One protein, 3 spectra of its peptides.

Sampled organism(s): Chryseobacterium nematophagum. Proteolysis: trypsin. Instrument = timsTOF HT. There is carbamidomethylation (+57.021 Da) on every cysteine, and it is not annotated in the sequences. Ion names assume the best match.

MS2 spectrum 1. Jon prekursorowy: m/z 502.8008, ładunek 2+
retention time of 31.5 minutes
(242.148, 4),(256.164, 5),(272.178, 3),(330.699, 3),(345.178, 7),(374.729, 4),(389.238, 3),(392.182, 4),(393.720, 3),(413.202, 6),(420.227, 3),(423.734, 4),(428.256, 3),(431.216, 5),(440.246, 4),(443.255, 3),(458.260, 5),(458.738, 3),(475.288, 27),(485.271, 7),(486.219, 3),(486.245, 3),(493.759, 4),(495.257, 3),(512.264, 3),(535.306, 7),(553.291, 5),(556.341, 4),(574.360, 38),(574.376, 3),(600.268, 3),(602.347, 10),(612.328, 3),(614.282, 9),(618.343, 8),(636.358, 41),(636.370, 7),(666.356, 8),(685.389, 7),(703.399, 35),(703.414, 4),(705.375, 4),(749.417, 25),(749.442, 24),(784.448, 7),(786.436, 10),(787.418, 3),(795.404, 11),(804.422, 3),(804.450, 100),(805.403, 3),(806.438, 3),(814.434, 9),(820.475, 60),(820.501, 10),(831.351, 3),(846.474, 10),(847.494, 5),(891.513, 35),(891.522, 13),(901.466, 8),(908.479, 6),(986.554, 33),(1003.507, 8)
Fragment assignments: 256.164 is b(3), 535.306 is y(5), 618.343 is y(6)-H2O, 636.358 is y(6), 749.442 is y(7), 820.475 is y(8), 891.513 is y(9)
Top hit: IAAITSLSTK
Match confidence: confident, 99%
Also possible: -
Apparently also in the isolation window: CPFVNELK/2 at m/z 503.75, with 389.238 is y(3), 602.347 is y(5), 749.417 is y(6), 846.474 is y(7)

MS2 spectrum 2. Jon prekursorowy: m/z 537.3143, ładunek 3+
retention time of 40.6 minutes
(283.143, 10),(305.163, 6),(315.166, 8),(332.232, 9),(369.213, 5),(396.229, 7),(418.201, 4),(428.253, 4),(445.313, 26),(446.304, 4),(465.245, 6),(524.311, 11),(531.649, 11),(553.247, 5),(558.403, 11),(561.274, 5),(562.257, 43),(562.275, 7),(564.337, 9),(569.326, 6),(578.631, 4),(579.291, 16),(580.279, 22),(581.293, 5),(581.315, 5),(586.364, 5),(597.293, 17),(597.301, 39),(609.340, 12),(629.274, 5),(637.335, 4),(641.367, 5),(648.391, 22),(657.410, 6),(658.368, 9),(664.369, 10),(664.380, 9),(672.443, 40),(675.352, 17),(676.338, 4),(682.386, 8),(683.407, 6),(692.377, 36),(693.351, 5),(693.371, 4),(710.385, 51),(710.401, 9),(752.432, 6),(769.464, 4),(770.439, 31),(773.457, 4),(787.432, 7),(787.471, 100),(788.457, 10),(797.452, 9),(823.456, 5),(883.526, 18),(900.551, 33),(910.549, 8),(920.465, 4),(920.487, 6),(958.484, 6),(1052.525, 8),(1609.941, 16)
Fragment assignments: 283.143 is int(PAN), 315.166 is b(3), 332.232 is y(3), 445.313 is y(4), 465.245 is b(5)-H2O, 558.403 is y(5), 564.337 is y(10)^2+, 579.291 is b(6)-H2O, 580.279 is b(6)-NH3, 597.301 is b(6), 648.391 is y(12)^2+, 672.443 is y(6), 682.386 is a(7), 692.377 is b(7)-H2O, 693.351 is b(7)-NH3, 710.385 is b(7), 769.464 is y(7)-H2O, 770.439 is y(7)-NH3, 787.471 is y(7), 823.456 is b(8), 883.526 is y(8)-NH3, 900.551 is y(8), 920.487 is b(9)-H2O, 1052.525 is b(10), 1609.941 is p
Top hit: EGKPANIIDNILKGK
Match confidence: confident, 99%
Also possible: -

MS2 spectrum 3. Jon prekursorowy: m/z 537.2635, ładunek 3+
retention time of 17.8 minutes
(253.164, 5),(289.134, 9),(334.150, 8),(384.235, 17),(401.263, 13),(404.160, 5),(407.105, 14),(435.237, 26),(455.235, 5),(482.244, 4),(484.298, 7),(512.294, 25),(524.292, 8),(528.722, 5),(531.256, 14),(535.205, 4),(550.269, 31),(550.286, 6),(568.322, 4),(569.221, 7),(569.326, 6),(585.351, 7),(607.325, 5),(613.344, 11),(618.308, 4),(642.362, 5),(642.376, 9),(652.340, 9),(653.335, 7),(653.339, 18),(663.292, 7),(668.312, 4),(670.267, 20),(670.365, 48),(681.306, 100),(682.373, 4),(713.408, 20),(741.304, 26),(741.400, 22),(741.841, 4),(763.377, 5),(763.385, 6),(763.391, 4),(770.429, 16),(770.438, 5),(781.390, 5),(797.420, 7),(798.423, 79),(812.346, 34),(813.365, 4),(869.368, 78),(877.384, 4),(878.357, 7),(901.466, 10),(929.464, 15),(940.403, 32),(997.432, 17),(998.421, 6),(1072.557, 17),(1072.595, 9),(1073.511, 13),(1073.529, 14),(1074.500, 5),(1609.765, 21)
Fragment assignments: 253.164 is b(2)-NH3, 289.134 is int(CK), 384.235 is b(3), 404.160 is int(DCK), 407.105 is int(MDC), 435.237 is y(3), 484.298 is a(4), 512.294 is b(4), 531.256 is p-H2O^3+, 550.269 is y(4), 585.351 is a(5), 613.344 is b(5), 653.335 is b(6)-NH3, 663.292 is y(5)-H2O, 670.365 is b(6), 681.306 is y(5), 713.408 is a(7), 741.400 is b(7), 770.429 is a(8), 781.390 is b(8)-NH3, 798.423 is b(8), 812.346 is y(6), 869.368 is y(7), 901.466 is a(9), 929.464 is b(9), 940.403 is y(8), 997.432 is y(9), 1609.765 is p
Top hit: LRNQTGAGMMDCKK
Match confidence: confident, 99%
Also possible: -

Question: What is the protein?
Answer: Elongation factor Ts (tsf, A0A3M7L7Q4).

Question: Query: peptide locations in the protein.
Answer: LRNQTGAGMMDCKK (12-25), IAAITSLSTK (159-168), EGKPANIIDNILKGK (215-229).

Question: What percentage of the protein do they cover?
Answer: Coverage: 39 of 273 residues, 14%.